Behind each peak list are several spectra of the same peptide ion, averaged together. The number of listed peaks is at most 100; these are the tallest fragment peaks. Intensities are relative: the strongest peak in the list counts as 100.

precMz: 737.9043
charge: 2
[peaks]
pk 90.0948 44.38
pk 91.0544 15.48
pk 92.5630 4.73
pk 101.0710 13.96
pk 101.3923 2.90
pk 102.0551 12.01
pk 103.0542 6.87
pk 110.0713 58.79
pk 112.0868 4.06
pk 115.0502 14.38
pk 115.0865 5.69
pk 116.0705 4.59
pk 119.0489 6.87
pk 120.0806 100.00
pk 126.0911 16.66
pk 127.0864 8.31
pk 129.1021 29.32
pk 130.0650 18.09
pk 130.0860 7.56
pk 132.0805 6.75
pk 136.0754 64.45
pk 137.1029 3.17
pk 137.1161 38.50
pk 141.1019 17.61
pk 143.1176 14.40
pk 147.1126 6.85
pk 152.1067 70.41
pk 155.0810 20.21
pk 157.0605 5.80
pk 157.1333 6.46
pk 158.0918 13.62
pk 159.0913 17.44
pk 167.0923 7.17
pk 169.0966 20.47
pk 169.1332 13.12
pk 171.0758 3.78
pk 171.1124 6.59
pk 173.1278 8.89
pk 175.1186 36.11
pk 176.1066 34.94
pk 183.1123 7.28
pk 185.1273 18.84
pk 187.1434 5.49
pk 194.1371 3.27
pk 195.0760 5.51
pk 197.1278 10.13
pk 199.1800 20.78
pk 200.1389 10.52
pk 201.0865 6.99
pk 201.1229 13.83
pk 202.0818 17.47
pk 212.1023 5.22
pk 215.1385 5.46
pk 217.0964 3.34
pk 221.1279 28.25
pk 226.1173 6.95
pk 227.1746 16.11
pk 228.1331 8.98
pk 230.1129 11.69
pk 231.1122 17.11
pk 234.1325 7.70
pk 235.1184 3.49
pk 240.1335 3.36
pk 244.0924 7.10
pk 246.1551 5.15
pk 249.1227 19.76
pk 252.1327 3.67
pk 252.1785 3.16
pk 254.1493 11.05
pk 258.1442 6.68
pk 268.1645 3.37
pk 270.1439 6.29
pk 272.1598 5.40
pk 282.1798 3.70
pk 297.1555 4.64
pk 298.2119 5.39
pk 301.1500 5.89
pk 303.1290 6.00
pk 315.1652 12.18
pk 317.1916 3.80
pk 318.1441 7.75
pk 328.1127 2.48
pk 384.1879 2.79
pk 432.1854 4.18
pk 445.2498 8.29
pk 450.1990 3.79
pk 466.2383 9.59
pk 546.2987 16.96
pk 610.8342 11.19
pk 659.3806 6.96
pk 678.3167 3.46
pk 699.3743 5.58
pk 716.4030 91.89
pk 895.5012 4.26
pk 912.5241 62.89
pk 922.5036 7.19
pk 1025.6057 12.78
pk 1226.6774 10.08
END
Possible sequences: {"FTSNIK(cr)GLTQAAR": "99%"}
Modified residues: crotonylation on K6; Formula: C65H107N19O20; Backbone bonds with an ion: 10 of 12; Species: Escherichia coli
Peak labels:
175.1186 → y1 +R
246.1551 → y2 +A
317.1916 → y3 +A
445.2498 → y4 +Q
546.2987 → y5 +T
659.3806 → y6 +L
716.4030 → y7 +G
912.5241 → y8 +K(cr)
1025.6057 → y9 +I
1226.6774 → y11 +SN
249.1227 → b2 +FT
450.1990 → b4 +SN
158.0918 → y1-NH3
699.3743 → y7-NH3
895.5012 → y8-NH3
231.1122 → b2-H2O
318.1441 → b3-H2O
432.1854 → b4-H2O
221.1279 → a2
254.1493 → internal GLT-H2O
272.1598 → internal GLT
297.1555 → internal SNI-H2O
301.1500 → internal TQA
303.1290 → internal TSN
315.1652 → internal SNI
101.0710 → immonium Q
112.0868 → immonium R-NH3
120.0806 → immonium F

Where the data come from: The sample derives from Escherichia coli. Acquired with HCD fragmentation.